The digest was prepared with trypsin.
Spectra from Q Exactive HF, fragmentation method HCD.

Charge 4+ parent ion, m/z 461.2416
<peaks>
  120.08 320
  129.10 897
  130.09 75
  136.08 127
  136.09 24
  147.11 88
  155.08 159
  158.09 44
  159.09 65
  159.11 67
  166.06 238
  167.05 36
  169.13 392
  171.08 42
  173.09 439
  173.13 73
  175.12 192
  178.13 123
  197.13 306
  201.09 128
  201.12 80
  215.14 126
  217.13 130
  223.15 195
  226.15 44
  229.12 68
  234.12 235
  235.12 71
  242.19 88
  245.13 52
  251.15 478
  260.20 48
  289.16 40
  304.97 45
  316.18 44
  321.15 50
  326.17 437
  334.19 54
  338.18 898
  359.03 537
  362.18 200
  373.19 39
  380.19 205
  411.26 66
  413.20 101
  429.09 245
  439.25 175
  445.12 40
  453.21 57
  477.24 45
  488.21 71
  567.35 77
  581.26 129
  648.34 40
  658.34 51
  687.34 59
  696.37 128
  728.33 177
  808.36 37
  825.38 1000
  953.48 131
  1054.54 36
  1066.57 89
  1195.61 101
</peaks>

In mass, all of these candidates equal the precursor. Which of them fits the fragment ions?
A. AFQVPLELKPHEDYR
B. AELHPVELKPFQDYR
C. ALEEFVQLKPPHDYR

Answer: B
Compare the matched b and y ions: 3 for A, 13 for B and 3 for C.

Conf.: 0.99
Peak assignments:
* 120.08 = Imm-F
* 136.08 = Imm-Y
* 158.09 = y1-NH3
* 173.09 = a2
* 175.12 = y1
* 201.09 = b2
* 321.15 = y2-NH3
* 326.17 = internal-PVE
* 334.19 = internal-HPV
* 338.18 = y2
* 362.18 = internal-ELH-H2O
* 373.19 = internal-PFQ
* 380.19 = internal-ELH
* 413.20 = y6²⁺
* 439.25 = internal-PVEL
* 453.21 = y3
* 477.24 = y7²⁺
* 488.21 = internal-PFQD
* 567.35 = internal-PVELK
* 581.26 = y4
* 696.37 = y11²⁺
* 728.33 = y5
* 808.36 = y6-NH3
* 825.38 = y6
* 953.48 = y7
* 1066.57 = y8
* 1195.61 = y9